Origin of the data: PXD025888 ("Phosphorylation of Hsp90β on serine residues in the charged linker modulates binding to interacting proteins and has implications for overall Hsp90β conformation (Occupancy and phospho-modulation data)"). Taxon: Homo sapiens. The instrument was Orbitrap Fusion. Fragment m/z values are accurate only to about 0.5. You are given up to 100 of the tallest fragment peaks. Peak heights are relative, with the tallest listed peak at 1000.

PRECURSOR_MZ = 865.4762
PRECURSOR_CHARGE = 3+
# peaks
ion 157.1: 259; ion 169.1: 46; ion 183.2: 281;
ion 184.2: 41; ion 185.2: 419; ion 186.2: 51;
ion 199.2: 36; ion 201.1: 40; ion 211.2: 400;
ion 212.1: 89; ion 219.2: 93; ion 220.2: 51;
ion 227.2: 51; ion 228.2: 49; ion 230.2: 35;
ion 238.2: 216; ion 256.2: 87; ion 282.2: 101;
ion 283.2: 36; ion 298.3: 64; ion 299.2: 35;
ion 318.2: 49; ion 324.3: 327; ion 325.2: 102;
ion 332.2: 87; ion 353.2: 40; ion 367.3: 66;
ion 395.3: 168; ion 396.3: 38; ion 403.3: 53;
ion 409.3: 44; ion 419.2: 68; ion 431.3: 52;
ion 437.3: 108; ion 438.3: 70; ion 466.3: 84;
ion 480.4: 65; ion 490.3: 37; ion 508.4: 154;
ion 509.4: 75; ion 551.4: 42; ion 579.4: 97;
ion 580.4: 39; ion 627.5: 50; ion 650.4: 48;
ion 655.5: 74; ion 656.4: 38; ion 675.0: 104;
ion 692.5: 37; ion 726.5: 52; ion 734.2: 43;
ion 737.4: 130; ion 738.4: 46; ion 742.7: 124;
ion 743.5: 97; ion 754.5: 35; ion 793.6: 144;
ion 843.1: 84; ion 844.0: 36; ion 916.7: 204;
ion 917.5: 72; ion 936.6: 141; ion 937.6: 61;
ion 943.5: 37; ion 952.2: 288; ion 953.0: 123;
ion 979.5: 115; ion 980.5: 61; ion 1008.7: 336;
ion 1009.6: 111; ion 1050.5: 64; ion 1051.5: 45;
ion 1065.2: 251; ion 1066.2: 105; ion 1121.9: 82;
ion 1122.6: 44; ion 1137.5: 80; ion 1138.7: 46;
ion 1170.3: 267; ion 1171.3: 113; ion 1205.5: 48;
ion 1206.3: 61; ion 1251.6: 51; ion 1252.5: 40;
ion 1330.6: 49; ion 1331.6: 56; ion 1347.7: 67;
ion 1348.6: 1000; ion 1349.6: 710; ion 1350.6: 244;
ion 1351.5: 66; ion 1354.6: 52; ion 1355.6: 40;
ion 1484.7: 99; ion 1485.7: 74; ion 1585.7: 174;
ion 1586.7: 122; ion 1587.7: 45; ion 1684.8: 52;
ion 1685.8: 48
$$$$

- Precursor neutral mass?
  Take the m/z, subtract 1.00728, multiply what remains by 3, and you get 2593.407 Da.

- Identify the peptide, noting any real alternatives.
  ALAPLLLAFVTK(+8)PNSALESC(cam)SFAR(+10) - 0.99

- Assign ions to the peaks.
  m/z 403.3: y3
m/z 490.3: y4
m/z 650.4: y5
m/z 737.4: y6
m/z 979.5: y8
m/z 1050.5: y9
m/z 1137.5: y10
m/z 1251.6: y11
m/z 1348.6: y12
m/z 675.0: y12++
m/z 1484.7: y13
m/z 1585.7: y14
m/z 793.6: y14++
m/z 1684.8: y15
m/z 843.1: y15++
m/z 916.7: y16++
m/z 952.2: y17++
m/z 1008.7: y18++
m/z 1065.2: y19++
m/z 1121.9: y20++
m/z 353.2: b4
m/z 466.3: b5
m/z 579.4: b6
m/z 692.5: b7
m/z 157.1: a2
m/z 551.4: a6
m/z 185.2: y1 or b2
m/z 238.2: b3-H2O or y2-H2O
m/z 256.2: y2 or b3
m/z 1170.3: y21++ or b22++
m/z 580.4: b6 isotope
m/z 738.4: y6 isotope
m/z 980.5: y8 isotope
m/z 1051.5: y9 isotope
m/z 1138.7: y10 isotope
m/z 1252.5: y11 isotope
m/z 1349.6: y12 isotope
m/z 1485.7: y13 isotope
m/z 1586.7: y14 isotope
m/z 1685.8: y15 isotope

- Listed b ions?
  b4, b5, b6 and b7.

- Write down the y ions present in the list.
  y3, y4, y5, y6, y8, y9, y10, y11, y12, y13, y14, y15, y16, y17, y18, y19 and y20.